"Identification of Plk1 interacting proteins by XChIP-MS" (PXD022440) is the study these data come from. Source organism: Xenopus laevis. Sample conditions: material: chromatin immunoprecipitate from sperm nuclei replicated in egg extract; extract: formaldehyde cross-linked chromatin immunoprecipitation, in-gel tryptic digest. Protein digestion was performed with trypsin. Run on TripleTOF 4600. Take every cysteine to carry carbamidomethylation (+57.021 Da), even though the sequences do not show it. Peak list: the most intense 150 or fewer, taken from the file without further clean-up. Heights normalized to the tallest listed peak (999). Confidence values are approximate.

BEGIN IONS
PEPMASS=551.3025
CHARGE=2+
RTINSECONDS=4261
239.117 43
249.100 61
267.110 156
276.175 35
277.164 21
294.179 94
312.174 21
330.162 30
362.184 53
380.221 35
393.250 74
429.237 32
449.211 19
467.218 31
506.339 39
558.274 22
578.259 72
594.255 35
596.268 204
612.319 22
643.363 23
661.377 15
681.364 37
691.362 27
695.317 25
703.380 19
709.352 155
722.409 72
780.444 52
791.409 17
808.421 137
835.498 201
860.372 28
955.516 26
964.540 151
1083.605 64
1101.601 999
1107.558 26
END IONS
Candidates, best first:
1. HELSEIVFK, probability 0.99
PTMs: none
Monoisotopic mass: 1100.5866 Da
Error: +3.5 ppm
Bond coverage: 7 of 8
Measured neutral mass: 1100.590 Da
Labelled peaks:
- 239.117: a(2)
- 249.100: b(2)-H2O
- 267.110: b(2)
- 294.179: y(2)
- 362.184: b(3)-H2O
- 393.250: y(3)
- 429.237: SEIV internal
- 449.211: b(4)-H2O
- 467.218: b(4)
- 506.339: y(4)
- 578.259: b(5)-H2O
- 596.268: b(5)
- 709.352: b(6)
- 722.409: y(6)
- 808.421: b(7)
- 835.498: y(7)
- 964.540: y(8)
- 1101.601: prec